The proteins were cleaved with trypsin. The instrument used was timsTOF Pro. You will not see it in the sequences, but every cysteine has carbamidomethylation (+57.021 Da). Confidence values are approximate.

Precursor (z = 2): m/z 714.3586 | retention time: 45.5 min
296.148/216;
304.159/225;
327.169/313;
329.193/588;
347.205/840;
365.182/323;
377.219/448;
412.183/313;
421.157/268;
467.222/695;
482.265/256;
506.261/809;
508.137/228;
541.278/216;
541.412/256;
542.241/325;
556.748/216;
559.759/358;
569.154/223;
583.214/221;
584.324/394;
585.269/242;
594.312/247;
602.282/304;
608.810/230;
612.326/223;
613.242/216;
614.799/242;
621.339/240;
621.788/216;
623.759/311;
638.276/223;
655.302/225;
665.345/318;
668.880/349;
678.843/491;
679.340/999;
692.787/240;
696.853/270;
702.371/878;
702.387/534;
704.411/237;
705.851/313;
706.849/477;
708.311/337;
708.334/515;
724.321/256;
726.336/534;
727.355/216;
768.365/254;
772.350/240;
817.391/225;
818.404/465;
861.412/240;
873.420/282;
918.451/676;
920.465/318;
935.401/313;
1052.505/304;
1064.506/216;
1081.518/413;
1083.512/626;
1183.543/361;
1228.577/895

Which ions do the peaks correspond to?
{"377.219": "y(3) +MVK", "506.261": "y(4) +E", "702.387": "y(6) +PV", "918.451": "y(8) +TD", "1081.518": "y(9) +Y", "1228.577": "y(10) +F", "614.799": "y(10)^2", "678.843": "y(11)^2 +K", "347.205": "b(3) +AKF", "726.336": "b(6) +YTD", "1064.506": "y(9)-NH3", "329.193": "b(3)-H2O", "708.334": "b(6)-H2O", "705.851": "parent-NH3^2", "412.183": "internal FYT"}

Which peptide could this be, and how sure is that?
AKFYTDPVEMVK
Certainty: 0.99

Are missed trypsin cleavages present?
1, namely after K2.

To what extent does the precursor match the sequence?
The error is -9.8 ppm, given a calculated m/z of 714.3656.

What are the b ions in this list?
b3 and b6.